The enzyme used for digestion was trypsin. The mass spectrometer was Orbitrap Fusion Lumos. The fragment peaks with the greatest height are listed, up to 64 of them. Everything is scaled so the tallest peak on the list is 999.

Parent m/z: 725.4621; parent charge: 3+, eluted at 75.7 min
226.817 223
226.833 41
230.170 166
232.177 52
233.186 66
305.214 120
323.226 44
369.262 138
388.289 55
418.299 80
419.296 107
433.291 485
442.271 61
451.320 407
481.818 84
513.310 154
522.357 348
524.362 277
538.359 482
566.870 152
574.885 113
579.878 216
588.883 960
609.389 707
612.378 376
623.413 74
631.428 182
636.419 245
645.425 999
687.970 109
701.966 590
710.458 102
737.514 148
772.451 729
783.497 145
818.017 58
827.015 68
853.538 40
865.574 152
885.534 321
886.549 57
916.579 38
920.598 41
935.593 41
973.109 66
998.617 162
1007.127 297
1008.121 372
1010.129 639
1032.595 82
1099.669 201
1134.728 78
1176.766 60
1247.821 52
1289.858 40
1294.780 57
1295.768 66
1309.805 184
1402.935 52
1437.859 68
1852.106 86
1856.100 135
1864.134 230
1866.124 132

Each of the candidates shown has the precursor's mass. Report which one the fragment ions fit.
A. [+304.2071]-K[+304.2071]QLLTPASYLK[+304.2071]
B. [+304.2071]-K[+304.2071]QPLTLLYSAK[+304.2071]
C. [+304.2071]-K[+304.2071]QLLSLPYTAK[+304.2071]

Answer: B ([+304.2071]-K[+304.2071]QPLTLLYSAK[+304.2071]). Ion matches (b and y): 10 for A, 22 for B and 11 for C.

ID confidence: high, 99%
What each peak is: intact tag = 305.21, b1++ = 369.26, b2++ = 433.29, y1 = 451.32, b3++ = 481.82, y2 = 522.36, b4++ = 538.36, b5-H2O++ = 579.88, b5++ = 588.88, y3 = 609.39, b6-H2O++ = 636.42, b6++ = 645.43, b7++ = 701.97, b1 = 737.51, y4 = 772.45, b8++ = 783.50, b9++ = 827.02, b2 = 865.57, y5 = 885.53, y6 = 998.62, y7 = 1099.67, b5 = 1176.77, y9 = 1309.81, b7 = 1402.94, y10 = 1437.86